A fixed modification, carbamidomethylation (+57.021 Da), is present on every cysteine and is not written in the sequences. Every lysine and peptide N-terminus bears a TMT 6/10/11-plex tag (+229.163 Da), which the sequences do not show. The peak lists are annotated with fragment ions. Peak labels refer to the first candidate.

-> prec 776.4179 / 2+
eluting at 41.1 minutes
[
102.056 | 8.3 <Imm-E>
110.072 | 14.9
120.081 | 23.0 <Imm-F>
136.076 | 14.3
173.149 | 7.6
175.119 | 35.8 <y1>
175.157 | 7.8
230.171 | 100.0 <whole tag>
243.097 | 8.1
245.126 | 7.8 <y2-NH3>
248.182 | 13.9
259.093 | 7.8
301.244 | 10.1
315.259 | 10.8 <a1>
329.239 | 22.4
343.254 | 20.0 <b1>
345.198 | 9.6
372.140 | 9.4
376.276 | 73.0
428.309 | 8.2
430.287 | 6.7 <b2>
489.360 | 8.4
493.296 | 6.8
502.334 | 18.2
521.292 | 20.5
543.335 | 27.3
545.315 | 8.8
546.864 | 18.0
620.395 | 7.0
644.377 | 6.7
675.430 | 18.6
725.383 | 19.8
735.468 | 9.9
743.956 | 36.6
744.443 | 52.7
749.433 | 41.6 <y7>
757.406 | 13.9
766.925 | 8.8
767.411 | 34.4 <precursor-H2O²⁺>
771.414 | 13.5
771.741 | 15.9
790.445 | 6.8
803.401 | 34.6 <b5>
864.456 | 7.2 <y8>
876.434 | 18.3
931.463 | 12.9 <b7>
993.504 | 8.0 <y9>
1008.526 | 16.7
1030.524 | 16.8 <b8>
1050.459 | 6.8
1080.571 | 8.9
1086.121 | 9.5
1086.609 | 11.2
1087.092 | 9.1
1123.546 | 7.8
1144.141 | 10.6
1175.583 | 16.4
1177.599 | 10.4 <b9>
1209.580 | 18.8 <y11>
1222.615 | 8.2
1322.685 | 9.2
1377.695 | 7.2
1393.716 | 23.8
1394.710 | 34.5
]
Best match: LSEEDAGVFISR, 99%
Mass error: +4.5 ppm
Cleavages seen: 9 of 11
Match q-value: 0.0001
Probably mixed in: VVDSMDALDK [z=2] - 376.276: y1, 428.309: b2, 543.335: b3, 675.430: y4, 876.434: b6, 1008.526: y7, 1123.546: y8, 1175.583: b9, 1222.615: y9

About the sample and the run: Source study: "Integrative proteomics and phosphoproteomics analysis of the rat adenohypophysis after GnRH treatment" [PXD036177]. Organism of origin: Rattus norvegicus. Sample conditions: material: adenohypophysis; multiplexed conditions: negative control and GnRH (gonadorelin) treated. Protease for the digest: trypsin. Data were collected with HCD fragmentation on Q Exactive HF.